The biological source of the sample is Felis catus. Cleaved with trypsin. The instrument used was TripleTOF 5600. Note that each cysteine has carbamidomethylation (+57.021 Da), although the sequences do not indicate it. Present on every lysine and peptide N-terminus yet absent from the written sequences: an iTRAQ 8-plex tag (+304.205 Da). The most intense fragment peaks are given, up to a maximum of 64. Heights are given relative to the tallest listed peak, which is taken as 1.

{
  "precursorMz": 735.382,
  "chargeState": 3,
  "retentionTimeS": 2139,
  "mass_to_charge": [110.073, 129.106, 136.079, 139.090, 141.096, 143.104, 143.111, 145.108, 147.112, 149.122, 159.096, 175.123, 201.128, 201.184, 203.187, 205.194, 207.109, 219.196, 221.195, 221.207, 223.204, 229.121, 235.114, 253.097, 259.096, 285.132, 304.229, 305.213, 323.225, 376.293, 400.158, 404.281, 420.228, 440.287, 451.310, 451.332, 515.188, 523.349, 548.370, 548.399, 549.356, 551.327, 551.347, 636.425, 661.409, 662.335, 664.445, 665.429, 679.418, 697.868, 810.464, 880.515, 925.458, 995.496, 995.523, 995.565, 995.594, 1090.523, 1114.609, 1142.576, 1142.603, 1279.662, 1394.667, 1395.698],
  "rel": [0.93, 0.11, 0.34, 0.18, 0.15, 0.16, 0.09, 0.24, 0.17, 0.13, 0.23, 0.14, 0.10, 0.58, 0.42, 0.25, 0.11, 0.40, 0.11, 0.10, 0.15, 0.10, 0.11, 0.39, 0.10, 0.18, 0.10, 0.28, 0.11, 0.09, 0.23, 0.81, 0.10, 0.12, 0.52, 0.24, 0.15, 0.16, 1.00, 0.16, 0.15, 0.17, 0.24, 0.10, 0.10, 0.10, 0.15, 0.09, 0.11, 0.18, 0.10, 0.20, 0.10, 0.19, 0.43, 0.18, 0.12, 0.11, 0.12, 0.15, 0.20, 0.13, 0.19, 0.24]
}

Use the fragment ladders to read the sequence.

The precursor sits at m/z 735.382 with charge 3+, so the neutral mass is 2203.124 Da.

y-ion series, C-terminus onward, starting at 19.018 (water plus a proton):
y1 451.310: +432.292 = K(+304.21)
y2 548.370: +97.060 = P
y3 679.418: +131.048 = M
y4 810.464: +131.046 = M
From the final y ion to the whole peptide (MH+): 1393.67 = a gap, not read here

b series, reading in from the N-terminus, initial value a proton (1.007):
b1 404.281: +403.274 = V with the terminal +304.21
b2 551.347: +147.066 = F
b3 664.445: +113.098 = L/I
b5 880.515: +216.070 = a gap consistent with D + T, or E + S
b6 995.523: +115.008 = D
b7 1142.603: +147.080 = F
b8 1279.662: +137.059 = H

Given the precursor mass, the b ion at 1279.662 and the y ion at 810.464 break bonds that are 115.01 apart: D

So far the sequence reads VFL{216.070}DFHDMMPK, with masses in place of the unread parts. L = Leu or Ile.

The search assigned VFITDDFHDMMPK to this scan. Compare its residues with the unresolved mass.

TD weighs 216.075, for the gap of 216.070.
Whole peptide: calculated 2203.127 Da, measured 2203.124.

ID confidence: very strong
Peaks accounted for:
m/z 548.370: y2
m/z 110.073: immonium H
m/z 404.281: b1
m/z 451.310: y1
m/z 995.523: b6
m/z 305.213: tag ion
m/z 551.347: b2
m/z 400.158: internal DFH
m/z 880.515: b5
m/z 1142.603: b7
m/z 1394.667: b9
m/z 523.349: a2
m/z 664.445: b3
m/z 515.188: internal DDFH
m/z 1279.662: b8
m/z 1114.609: a7
m/z 679.418: y3
m/z 810.464: y4
m/z 376.293: a1